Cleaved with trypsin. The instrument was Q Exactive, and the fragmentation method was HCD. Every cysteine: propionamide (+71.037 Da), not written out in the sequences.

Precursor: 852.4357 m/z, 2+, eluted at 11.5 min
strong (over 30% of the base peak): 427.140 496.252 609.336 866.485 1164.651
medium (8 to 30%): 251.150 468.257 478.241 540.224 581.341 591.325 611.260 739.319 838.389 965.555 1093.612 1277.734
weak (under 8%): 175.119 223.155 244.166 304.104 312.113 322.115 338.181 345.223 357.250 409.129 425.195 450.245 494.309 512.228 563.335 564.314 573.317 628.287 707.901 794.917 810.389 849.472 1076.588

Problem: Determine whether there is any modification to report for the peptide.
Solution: The answer is no.

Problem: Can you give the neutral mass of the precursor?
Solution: It comes to 1702.857 Da, via (m/z − 1.00728) × 2.

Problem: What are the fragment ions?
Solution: y1 (175.12), internal HL-CO (223.16), internal HL (251.15), internal CH (312.11), internal HTV (338.18), y3 (345.22), b3-H2O (409.13), internal CHL (425.20), b3 (427.14), internal HLAQ (450.25), a4 (512.23), b4 (540.22), b5 (611.26), y13²⁺ (707.90), b6 (739.32), y14²⁺ (794.92), a7 (810.39), b7 (838.39), y8 (866.49), y9 (965.56), y10-NH3 (1076.59), y10 (1093.61), y11 (1164.65), y12 (1277.73)

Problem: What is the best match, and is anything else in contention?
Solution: DCHLAQVPSHTVVAR (near certain)

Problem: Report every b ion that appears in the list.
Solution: b3, b4, b5, b6 and b7.